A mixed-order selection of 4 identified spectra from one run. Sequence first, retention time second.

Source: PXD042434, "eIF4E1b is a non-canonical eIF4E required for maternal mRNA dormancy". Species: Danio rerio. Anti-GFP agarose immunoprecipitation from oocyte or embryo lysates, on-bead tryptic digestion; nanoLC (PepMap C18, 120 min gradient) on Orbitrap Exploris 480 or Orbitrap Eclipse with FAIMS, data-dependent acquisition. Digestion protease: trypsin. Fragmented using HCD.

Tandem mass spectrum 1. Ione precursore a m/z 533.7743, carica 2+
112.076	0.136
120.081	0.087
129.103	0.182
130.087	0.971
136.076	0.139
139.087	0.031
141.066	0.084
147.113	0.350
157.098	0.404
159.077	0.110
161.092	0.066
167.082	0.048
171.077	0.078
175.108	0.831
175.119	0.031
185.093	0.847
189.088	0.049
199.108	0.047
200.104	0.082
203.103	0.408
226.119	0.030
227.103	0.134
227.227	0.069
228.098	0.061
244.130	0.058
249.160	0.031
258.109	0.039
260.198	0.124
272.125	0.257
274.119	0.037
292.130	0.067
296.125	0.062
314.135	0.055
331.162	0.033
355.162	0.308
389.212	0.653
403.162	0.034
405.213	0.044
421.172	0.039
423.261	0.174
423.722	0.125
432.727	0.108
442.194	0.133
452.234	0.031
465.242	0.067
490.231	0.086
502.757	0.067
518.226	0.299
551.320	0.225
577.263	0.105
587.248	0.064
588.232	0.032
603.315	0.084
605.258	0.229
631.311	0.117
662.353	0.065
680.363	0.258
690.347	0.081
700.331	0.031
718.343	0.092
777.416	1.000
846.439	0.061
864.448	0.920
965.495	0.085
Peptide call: TTSPEQYIK
Estimated probability: 0.99
Close rivals: none close
Peak labels:
112.076	0.136 [none]
120.081	0.087 [none]
129.103	0.182 [y(1)-H2O]
130.087	0.971 [y(1)-NH3]
136.076	0.139 [imm Y]
139.087	0.031 [none]
141.066	0.084 [none]
147.113	0.350 [y(1)]
157.098	0.404 [none]
159.077	0.110 [none]
161.092	0.066 [int(TS-CO)]
167.082	0.048 [none]
171.077	0.078 [int(TS-H2O)]
175.108	0.831 [a(2)]
175.119	0.031 [none]
185.093	0.847 [b(2)-H2O]
189.088	0.049 [int(TS)]
199.108	0.047 [int(PE-CO)]
200.104	0.082 [none]
203.103	0.408 [b(2)]
226.119	0.030 [none]
227.103	0.134 [int(PE)]
227.227	0.069 [none]
228.098	0.061 [none]
244.130	0.058 [none]
249.160	0.031 [none]
258.109	0.039 [int(EQ)]
260.198	0.124 [y(2)]
272.125	0.257 [b(3)-H2O]
274.119	0.037 [none]
292.130	0.067 [int(QY)]
296.125	0.062 [int(SPE-H2O)]
314.135	0.055 [int(SPE)]
331.162	0.033 [none]
355.162	0.308 [int(PEQ)]
389.212	0.653 [y(6) 2+]
403.162	0.034 [int(EQY-H2O)]
405.213	0.044 [int(QYI)]
421.172	0.039 [int(EQY)]
423.261	0.174 [y(3)]
423.722	0.125 [y(7)-H2O 2+]
432.727	0.108 [y(7) 2+]
442.194	0.133 [int(SPEQ)]
452.234	0.031 [none]
465.242	0.067 [none]
490.231	0.086 [none]
502.757	0.067 [none]
518.226	0.299 [int(PEQY)]
551.320	0.225 [y(4)]
577.263	0.105 [none]
587.248	0.064 [none]
588.232	0.032 [none]
603.315	0.084 [none]
605.258	0.229 [none]
631.311	0.117 [int(PEQYI)]
662.353	0.065 [y(5)-H2O]
680.363	0.258 [y(5)]
690.347	0.081 [none]
700.331	0.031 [none]
718.343	0.092 [none]
777.416	1.000 [y(6)]
846.439	0.061 [y(7)-H2O]
864.448	0.920 [y(7)]
965.495	0.085 [y(8)]
Retention time: 72.1 min

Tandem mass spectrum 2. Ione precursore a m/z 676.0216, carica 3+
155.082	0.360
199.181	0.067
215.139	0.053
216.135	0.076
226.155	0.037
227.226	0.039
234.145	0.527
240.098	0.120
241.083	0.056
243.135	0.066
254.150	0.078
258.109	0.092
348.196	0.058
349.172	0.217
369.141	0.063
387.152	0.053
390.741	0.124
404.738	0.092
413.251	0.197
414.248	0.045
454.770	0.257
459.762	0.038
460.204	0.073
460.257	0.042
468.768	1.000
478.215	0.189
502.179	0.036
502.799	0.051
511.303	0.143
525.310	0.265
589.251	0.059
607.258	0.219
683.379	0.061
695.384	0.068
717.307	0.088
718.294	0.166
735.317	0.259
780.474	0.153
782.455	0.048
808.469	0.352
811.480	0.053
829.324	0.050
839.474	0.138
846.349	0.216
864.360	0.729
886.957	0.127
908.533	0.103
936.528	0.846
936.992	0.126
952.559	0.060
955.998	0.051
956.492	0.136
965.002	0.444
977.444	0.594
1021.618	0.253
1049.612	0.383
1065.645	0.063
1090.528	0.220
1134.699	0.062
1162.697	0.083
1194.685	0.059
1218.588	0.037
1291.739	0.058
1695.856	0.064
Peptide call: PGVTRPSLQIIEQEEDSK
Estimated probability: 0.99
Close rivals: none close
Peak labels:
155.082	0.360 [b(2)]
199.181	0.067 [none]
215.139	0.053 [int(IE-CO)]
216.135	0.076 [y(2)-H2O]
226.155	0.037 [a(3)]
227.226	0.039 [none]
234.145	0.527 [y(2)]
240.098	0.120 [int(EQ-H2O)]
241.083	0.056 [none]
243.135	0.066 [int(IE)]
254.150	0.078 [b(3)]
258.109	0.092 [int(EQ)]
348.196	0.058 [b(7) 2+]
349.172	0.217 [y(3)]
369.141	0.063 [int(EQE-H2O)]
387.152	0.053 [int(EQE)]
390.741	0.124 [none]
404.738	0.092 [b(8) 2+]
413.251	0.197 [none]
414.248	0.045 [int(GVTR)]
454.770	0.257 [none]
459.762	0.038 [b(9)-H2O 2+]
460.204	0.073 [y(4)-H2O]
460.257	0.042 [b(9)-NH3 2+]
468.768	1.000 [b(9) 2+]
478.215	0.189 [y(4)]
502.179	0.036 [int(QEED)]
502.799	0.051 [none]
511.303	0.143 [b(5)]
525.310	0.265 [b(10) 2+]
589.251	0.059 [y(5)-H2O]
607.258	0.219 [y(5)]
683.379	0.061 [none]
695.384	0.068 [b(7)]
717.307	0.088 [y(6)-H2O]
718.294	0.166 [y(6)-NH3]
735.317	0.259 [y(6)]
780.474	0.153 [a(8)]
782.455	0.048 [none]
808.469	0.352 [b(8)]
811.480	0.053 [none]
829.324	0.050 [none]
839.474	0.138 [none]
846.349	0.216 [y(7)-H2O]
864.360	0.729 [y(7)]
886.957	0.127 [y(15) 2+]
908.533	0.103 [a(9)]
936.528	0.846 [b(9)]
936.992	0.126 [none]
952.559	0.060 [none]
955.998	0.051 [y(17)-H2O 2+]
956.492	0.136 [y(17)-NH3 2+]
965.002	0.444 [y(17) 2+]
977.444	0.594 [y(8)]
1021.618	0.253 [a(10)]
1049.612	0.383 [b(10)]
1065.645	0.063 [none]
1090.528	0.220 [y(9)]
1134.699	0.062 [a(11)]
1162.697	0.083 [b(11)]
1194.685	0.059 [none]
1218.588	0.037 [y(10)]
1291.739	0.058 [b(12)]
1695.856	0.064 [none]
Retention time: 114.6 min

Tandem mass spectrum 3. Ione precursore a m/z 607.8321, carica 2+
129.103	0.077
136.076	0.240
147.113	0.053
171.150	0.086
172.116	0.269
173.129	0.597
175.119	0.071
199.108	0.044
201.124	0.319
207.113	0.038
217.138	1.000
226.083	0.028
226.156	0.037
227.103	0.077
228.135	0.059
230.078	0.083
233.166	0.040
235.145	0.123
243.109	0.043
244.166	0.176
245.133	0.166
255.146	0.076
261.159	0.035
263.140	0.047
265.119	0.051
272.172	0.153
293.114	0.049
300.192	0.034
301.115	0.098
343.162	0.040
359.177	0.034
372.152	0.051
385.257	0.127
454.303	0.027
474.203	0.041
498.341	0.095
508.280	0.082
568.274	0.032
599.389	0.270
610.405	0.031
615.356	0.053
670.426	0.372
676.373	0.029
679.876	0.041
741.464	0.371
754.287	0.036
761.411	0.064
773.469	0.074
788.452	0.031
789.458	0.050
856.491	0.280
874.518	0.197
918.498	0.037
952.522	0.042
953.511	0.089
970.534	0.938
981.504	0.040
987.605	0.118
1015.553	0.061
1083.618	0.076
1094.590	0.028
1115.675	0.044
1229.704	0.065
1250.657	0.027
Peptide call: MINDAATILPR
Estimated probability: 0.99
Close rivals: none close
Peak labels:
129.103	0.077 [none]
136.076	0.240 [none]
147.113	0.053 [none]
171.150	0.086 [none]
172.116	0.269 [none]
173.129	0.597 [none]
175.119	0.071 [y(1)]
199.108	0.044 [none]
201.124	0.319 [none]
207.113	0.038 [none]
217.138	1.000 [a(2)]
226.083	0.028 [none]
226.156	0.037 [none]
227.103	0.077 [none]
228.135	0.059 [int(IN)]
230.078	0.083 [int(ND)]
233.166	0.040 [none]
235.145	0.123 [none]
243.109	0.043 [none]
244.166	0.176 [none]
245.133	0.166 [b(2)]
255.146	0.076 [y(2)-NH3]
261.159	0.035 [none]
263.140	0.047 [none]
265.119	0.051 [none]
272.172	0.153 [y(2)]
293.114	0.049 [none]
300.192	0.034 [none]
301.115	0.098 [int(NDA)]
343.162	0.040 [int(IND)]
359.177	0.034 [b(3)]
372.152	0.051 [int(NDAA)]
385.257	0.127 [y(3)]
454.303	0.027 [none]
474.203	0.041 [b(4)]
498.341	0.095 [y(4)]
508.280	0.082 [none]
568.274	0.032 [none]
599.389	0.270 [y(5)]
610.405	0.031 [none]
615.356	0.053 [none]
670.426	0.372 [y(6)]
676.373	0.029 [none]
679.876	0.041 [none]
741.464	0.371 [y(7)]
754.287	0.036 [none]
761.411	0.064 [none]
773.469	0.074 [none]
788.452	0.031 [none]
789.458	0.050 [none]
856.491	0.280 [y(8)]
874.518	0.197 [none]
918.498	0.037 [none]
952.522	0.042 [y(9)-H2O]
953.511	0.089 [y(9)-NH3]
970.534	0.938 [y(9)]
981.504	0.040 [none]
987.605	0.118 [none]
1015.553	0.061 [none]
1083.618	0.076 [y(10)]
1094.590	0.028 [none]
1115.675	0.044 [none]
1229.704	0.065 [none]
1250.657	0.027 [none]
Retention time: 65.8 min

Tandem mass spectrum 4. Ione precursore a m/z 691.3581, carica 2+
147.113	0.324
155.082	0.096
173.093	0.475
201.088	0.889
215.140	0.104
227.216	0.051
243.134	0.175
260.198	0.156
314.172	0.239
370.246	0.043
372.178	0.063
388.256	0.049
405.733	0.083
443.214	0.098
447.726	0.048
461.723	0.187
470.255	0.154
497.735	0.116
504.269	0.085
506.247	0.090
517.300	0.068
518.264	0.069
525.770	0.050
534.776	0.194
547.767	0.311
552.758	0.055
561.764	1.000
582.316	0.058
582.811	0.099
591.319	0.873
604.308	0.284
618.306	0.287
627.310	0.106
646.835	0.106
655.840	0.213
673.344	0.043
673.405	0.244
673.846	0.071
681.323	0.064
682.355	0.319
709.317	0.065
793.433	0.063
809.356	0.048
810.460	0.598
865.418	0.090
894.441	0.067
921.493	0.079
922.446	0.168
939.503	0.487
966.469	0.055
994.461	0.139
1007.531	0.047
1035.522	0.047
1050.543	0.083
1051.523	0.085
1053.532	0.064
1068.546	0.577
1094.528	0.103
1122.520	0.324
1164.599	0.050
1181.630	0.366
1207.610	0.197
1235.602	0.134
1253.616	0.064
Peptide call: AELEEHREQIK
Estimated probability: 0.99
Close rivals: none close
Peak labels:
147.113	0.324 [y(1)]
155.082	0.096 [none]
173.093	0.475 [a(2)]
201.088	0.889 [b(2)]
215.140	0.104 [int(EL-CO)]
227.216	0.051 [none]
243.134	0.175 [int(EL)]
260.198	0.156 [y(2)]
314.172	0.239 [b(3)]
370.246	0.043 [y(3)-H2O]
372.178	0.063 [int(ELE)]
388.256	0.049 [y(3)]
405.733	0.083 [y(6) 2+]
443.214	0.098 [b(4)]
447.726	0.048 [none]
461.723	0.187 [none]
470.255	0.154 [y(7) 2+]
497.735	0.116 [b(8) 2+]
504.269	0.085 [none]
506.247	0.090 [none]
517.300	0.068 [y(4)]
518.264	0.069 [none]
525.770	0.050 [y(8)-H2O 2+]
534.776	0.194 [y(8) 2+]
547.767	0.311 [none]
552.758	0.055 [b(9)-H2O 2+]
561.764	1.000 [b(9) 2+]
582.316	0.058 [y(9)-H2O 2+]
582.811	0.099 [y(9)-NH3 2+]
591.319	0.873 [y(9) 2+]
604.308	0.284 [none]
618.306	0.287 [b(10) 2+]
627.310	0.106 [none]
646.835	0.106 [y(10)-H2O 2+]
655.840	0.213 [y(10) 2+]
673.344	0.043 [none]
673.405	0.244 [y(5)]
673.846	0.071 [none]
681.323	0.064 [a(6)]
682.355	0.319 [prec-H2O 2+]
709.317	0.065 [b(6)]
793.433	0.063 [y(6)-NH3]
809.356	0.048 [none]
810.460	0.598 [y(6)]
865.418	0.090 [b(7)]
894.441	0.067 [none]
921.493	0.079 [y(7)-H2O]
922.446	0.168 [none]
939.503	0.487 [y(7)]
966.469	0.055 [a(8)]
994.461	0.139 [b(8)]
1007.531	0.047 [none]
1035.522	0.047 [none]
1050.543	0.083 [y(8)-H2O]
1051.523	0.085 [y(8)-NH3]
1053.532	0.064 [none]
1068.546	0.577 [y(8)]
1094.528	0.103 [a(9)]
1122.520	0.324 [b(9)]
1164.599	0.050 [y(9)-NH3]
1181.630	0.366 [y(9)]
1207.610	0.197 [a(10)]
1235.602	0.134 [b(10)]
1253.616	0.064 [none]
Retention time: 21.5 min